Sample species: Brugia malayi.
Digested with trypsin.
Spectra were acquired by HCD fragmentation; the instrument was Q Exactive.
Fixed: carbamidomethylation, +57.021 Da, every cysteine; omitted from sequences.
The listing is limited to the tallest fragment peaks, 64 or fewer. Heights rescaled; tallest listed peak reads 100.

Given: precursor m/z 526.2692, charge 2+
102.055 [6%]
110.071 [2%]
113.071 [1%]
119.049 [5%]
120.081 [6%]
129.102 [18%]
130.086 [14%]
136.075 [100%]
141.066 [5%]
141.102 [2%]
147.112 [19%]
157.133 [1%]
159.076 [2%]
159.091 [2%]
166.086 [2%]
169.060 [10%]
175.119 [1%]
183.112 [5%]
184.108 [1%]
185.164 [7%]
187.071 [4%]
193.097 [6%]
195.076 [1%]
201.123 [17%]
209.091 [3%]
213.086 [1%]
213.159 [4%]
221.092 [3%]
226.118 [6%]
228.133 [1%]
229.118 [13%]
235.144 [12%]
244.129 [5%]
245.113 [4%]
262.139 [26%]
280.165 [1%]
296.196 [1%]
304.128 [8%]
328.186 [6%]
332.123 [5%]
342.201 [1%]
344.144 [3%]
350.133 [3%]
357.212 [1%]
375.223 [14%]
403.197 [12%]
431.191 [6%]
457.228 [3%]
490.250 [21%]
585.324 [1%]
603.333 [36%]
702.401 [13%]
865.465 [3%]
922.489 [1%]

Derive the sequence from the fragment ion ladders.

Neutral mass 1050.524 Da (precursor m/z 526.2692, 2+).

y series, C-terminal end first, starting from the mass of water plus a proton (19.018):
y1 147.112: +128.094 = K
y2 262.139: +115.027 = D
y3 375.223: +113.084 = L/I
y4 490.250: +115.027 = D
y5 603.333: +113.083 = L/I
y6 702.401: +99.068 = V
y7 865.465: +163.064 = Y
y8 922.489: +57.024 = G
MH+ minus the last y ion: 129.04 = E

The b ladder begins at 1.007 (a proton) and is read from the N-terminus:
b 187.071: +186.064 = a gap that may be W, or A + D, or E + G (this step gives no order)
b 350.133: +163.062 = Y

Spectrum assigned to EGYVLDLDK (calc. 1050.523 Da). The steps do not tell L from I, so the letters chosen there are not shown by the ladders.

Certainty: 99%
Peak assignments: y1 147.112 | y2 262.139 | y3 375.223 | y4 490.250 | y5 603.333 | y6 702.401 | y7 865.465 | y8 922.489 | b2 187.071 | b3 350.133 | y1-18 129.102 | y1-17 130.086 | y2-18 244.129 | y2-17 245.113 | y3-18 357.212 | y5-18 585.324 | b2-18 169.060 | b3-18 332.123 | b4-18 431.191 | a1 102.055 | a2 159.076 | internal VL-28 185.164 | internal GY-28 193.097 | internal LD-28 201.123 | internal VL 213.159 | internal GY 221.092 | internal LD 229.118 | internal VLD 328.186 | internal LDL 342.201 | internal DLD 344.144 | internal LDLD 457.228 | immonium Y 136.075